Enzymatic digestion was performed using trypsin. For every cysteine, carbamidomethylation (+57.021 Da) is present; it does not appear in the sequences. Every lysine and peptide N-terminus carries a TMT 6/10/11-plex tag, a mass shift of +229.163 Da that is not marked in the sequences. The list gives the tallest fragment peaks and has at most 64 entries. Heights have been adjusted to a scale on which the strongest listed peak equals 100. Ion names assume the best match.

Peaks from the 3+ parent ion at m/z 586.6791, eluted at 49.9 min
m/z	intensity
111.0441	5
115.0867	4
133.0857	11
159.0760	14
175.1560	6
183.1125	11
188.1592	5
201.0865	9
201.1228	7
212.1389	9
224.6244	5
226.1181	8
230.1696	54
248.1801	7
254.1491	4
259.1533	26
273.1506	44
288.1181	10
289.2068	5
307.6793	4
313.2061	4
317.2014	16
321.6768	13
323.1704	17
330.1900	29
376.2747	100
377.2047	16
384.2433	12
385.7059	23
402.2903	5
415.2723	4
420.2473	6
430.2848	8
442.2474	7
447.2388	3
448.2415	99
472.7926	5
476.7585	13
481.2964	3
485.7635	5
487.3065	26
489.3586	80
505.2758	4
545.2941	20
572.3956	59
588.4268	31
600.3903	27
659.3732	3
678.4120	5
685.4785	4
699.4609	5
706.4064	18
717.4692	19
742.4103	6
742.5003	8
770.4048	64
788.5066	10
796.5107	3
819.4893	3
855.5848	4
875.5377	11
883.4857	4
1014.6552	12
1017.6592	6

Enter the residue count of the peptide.
Residue count: 12.

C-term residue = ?
K (lysine).

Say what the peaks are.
{"int SA": 159.08, "int IS-H2O": 183.11, "int AE": 201.09, "int IS": 201.12, "int PQ": 226.12, "whole tag": 230.17, "int SAE": 288.12, "int PPQ": 323.17, "y1": 376.27, "b1": 377.20, "b2-CH4SO": 384.24, "a2": 420.25, "b2": 448.24, "b3-CH4SO": 481.30, "y2": 489.36, "b3": 545.29, "y3": 588.43, "y4-H2O": 699.46, "b5-CH4SO": 706.41, "y4": 717.47, "a5": 742.41, "b5": 770.40, "y5": 788.51, "b6-CH4SO": 819.49, "y6": 875.54, "b6": 883.49}

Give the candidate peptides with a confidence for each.
1. M[Oxidation]APPQISAEVLK | secure, 99%

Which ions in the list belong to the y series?
y1, y2, y3, y4, y5 and y6.

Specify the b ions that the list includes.
b1, b2, b3, b5 and b6.